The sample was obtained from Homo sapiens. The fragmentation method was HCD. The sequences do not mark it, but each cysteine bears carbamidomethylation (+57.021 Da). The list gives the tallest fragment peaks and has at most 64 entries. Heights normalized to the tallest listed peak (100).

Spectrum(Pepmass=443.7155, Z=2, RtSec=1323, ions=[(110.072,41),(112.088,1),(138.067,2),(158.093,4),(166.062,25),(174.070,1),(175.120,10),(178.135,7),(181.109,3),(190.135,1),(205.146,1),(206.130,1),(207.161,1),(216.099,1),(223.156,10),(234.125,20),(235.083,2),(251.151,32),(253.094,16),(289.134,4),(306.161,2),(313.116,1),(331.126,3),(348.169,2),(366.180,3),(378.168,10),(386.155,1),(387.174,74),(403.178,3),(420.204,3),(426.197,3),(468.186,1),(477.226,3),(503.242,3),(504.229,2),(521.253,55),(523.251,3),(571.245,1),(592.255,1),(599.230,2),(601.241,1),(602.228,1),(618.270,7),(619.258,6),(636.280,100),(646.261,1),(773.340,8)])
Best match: IHDTNMR, 99%
Calculated mass: 885.4127 Da
Error: +4.2 ppm
Share of listed intensity explained: 83%
Protein match: Synaptic vesicle glycoprotein 2C (SV2C, Q496J9)
Location: 363-369
Taxon: Homo sapiens
Neutral mass: 885.416 Da
Peak labels: 175.120 -> y1, 306.161 -> y2, 420.204 -> y3, 521.253 -> y4, 636.280 -> y5, 773.340 -> y6, 387.174 -> y6(2+), 251.151 -> b2, 366.180 -> b3, 158.093 -> y1-17, 289.134 -> y2-17, 403.178 -> y3-17, 503.242 -> y4-18, 504.229 -> y4-17, 618.270 -> y5-18, 619.258 -> y5-17, 378.168 -> y6-18(2+), 348.169 -> b3-18, 223.156 -> a2, 216.099 -> internal-TN, 253.094 -> internal-HD, 313.116 -> internal-DTN-18, 331.126 -> internal-DTN, 468.186 -> internal-HDTN, 110.072 -> Imm-H, 112.088 -> Imm-R-17